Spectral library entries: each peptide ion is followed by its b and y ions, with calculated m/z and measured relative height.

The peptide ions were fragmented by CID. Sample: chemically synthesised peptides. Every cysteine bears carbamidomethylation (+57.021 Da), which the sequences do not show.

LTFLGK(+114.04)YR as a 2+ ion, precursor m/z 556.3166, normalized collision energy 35
175.119:2 = y1;
215.139:8 = b2;
338.182:13 = y2;
362.207:16 = b3;
375.716:2 = y5(2+);
449.251:68 = y6(2+);
469.261:3 = b7(2+);
475.292:16 = b4;
499.775:20 = y7(2+);
532.313:4 = b5;
580.320:11 = y3;
637.342:100 = y4;
750.426:28 = y5;
774.451:9 = b6;
897.494:35 = y6;
937.514:4 = b7;
998.542:2 = y7

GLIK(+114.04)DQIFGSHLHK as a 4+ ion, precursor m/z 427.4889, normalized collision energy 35
171.113:6 = b2;
263.671:2 = b4(2+);
275.817:2 = y7(3+);
284.172:3 = y2;
313.512:2 = y8(3+);
339.688:4 = y6(2+);
356.198:3 = y9(3+);
385.214:7 = b6(2+);
394.540:4 = y10(3+);
397.256:1 = y3;
413.222:27 = y7(2+);
441.756:4 = b7(2+);
469.764:26 = y8(2+);
475.253:30 = y11(3+);
512.948:100 = y12(3+);
520.948:1 = b13(3+);
526.335:3 = b4;
534.315:3 = y4;
543.801:4 = b9(2+);
591.307:5 = y10(2+);
641.362:2 = b5;
769.420:2 = b6

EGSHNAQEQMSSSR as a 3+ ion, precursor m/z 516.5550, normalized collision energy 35
262.151:5 = y2;
284.131:5 = y5(2+);
298.625:3 = b6(2+);
348.161:7 = y6(2+);
349.183:20 = y3;
362.654:5 = b7(2+);
412.682:7 = y7(2+);
427.175:16 = b8(2+);
436.215:100 = y4;
476.711:4 = y8(2+);
491.205:46 = b9(2+);
556.725:25 = b10(2+);
567.255:65 = y5;
569.251:4 = y10(2+);
596.242:3 = b6;
600.241:6 = b11(2+);
695.314:20 = y6;
724.301:8 = b7;
824.357:10 = y7;
853.344:5 = b8;
981.402:3 = b9

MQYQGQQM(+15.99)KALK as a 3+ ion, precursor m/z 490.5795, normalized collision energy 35
260.106:9 = b2;
423.170:2 = b3;
460.255:6 = y8(2+);
524.284:5 = y9(2+);
606.364:100 = y5;
662.313:7 = b11(2+);
669.845:16 = y11(2+)

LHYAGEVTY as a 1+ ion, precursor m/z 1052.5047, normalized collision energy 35
414.214:13 = b3;
485.251:7 = b4;
542.272:4 = b5;
639.298:2 = y6;
671.315:38 = b6;
770.383:100 = b7;
802.362:15 = y7;
871.431:52 = b8;
939.421:4 = y8

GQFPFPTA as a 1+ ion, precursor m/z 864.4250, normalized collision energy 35
288.155:21 = y3;
333.156:2 = b3;
430.208:2 = b4;
435.224:6 = y4;
532.277:100 = y5;
577.277:33 = b5;
674.330:3 = b6;
679.345:34 = y6;
775.377:25 = b7

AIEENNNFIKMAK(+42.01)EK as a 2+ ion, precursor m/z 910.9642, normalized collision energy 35
276.155:5 = y2;
314.171:2 = b3;
443.214:3 = b4;
445.262:2 = y7(2+);
446.261:34 = y3;
517.298:44 = y4;
518.797:2 = y8(2+);
557.257:5 = b5;
575.818:2 = y9(2+);
587.299:2 = b10(2+);
632.840:5 = y10(2+);
648.339:77 = y5;
652.819:3 = b11(2+);
671.299:5 = b6;
689.861:22 = y11(2+);
754.382:81 = y12(2+);
773.390:5 = b13(2+);
776.433:89 = y6;
785.342:7 = b7;
818.904:100 = y13(2+);
837.911:6 = b14(2+);
875.446:14 = y14(2+);
889.518:47 = y7;
932.411:12 = b8;
1036.586:31 = y8;
1045.495:19 = b9;
1150.629:25 = y9;
1173.590:5 = b10;
1264.672:22 = y10;
1304.630:22 = b11;
1375.667:20 = b12;
1378.715:17 = y11;
1507.757:8 = y12;
1545.773:14 = b13;
1636.800:5 = y13;
1674.816:7 = b14

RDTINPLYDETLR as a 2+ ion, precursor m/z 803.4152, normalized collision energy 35
272.135:3 = b2;
288.203:2 = y2;
373.183:2 = b3;
389.251:12 = y3;
398.695:2 = y6(2+);
486.267:4 = b4;
503.764:1 = y8(2+);
518.293:63 = y4;
544.772:1 = b9(2+);
600.310:21 = b5;
617.327:2 = y10(2+);
633.320:6 = y5;
659.817:2 = b11(2+);
697.363:2 = b6;
796.384:5 = y6;
810.447:6 = b7;
909.468:2 = y7;
973.510:17 = b8;
1006.520:20 = y8;
1088.537:100 = b9;
1120.563:7 = y9;
1217.580:17 = b10;
1233.647:5 = y10;
1318.627:3 = b11;
1334.695:19 = y11;
1431.711:20 = b12;
1449.722:10 = y12

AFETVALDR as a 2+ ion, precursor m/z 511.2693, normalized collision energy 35
175.119:2 = y1;
219.113:20 = b2;
290.146:16 = y2;
348.155:10 = b3;
402.217:6 = y7(2+);
403.230:25 = y3;
449.203:12 = b4;
474.267:100 = y4;
475.751:21 = y8(2+);
548.271:47 = b5;
573.336:19 = y5;
619.309:17 = b6;
674.383:32 = y6;
732.393:12 = b7;
803.426:49 = y7;
847.420:2 = b8

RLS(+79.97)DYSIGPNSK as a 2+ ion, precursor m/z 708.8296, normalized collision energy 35
234.145:4 = y2;
270.192:18 = b2;
348.188:3 = y3;
433.224:1 = y8(2+);
437.191:2 = b3;
445.241:21 = y4;
502.262:100 = y5;
552.218:50 = b4;
615.346:35 = y6;
630.779:3 = y11(2+);
635.777:7 = b11(2+);
702.378:10 = y7;
715.281:6 = b5;
802.313:3 = b6;
865.441:89 = y8;
915.397:15 = b7;
972.419:15 = b8;
980.468:38 = y9;
1147.467:16 = y10;
1183.514:7 = b10;
1270.546:3 = b11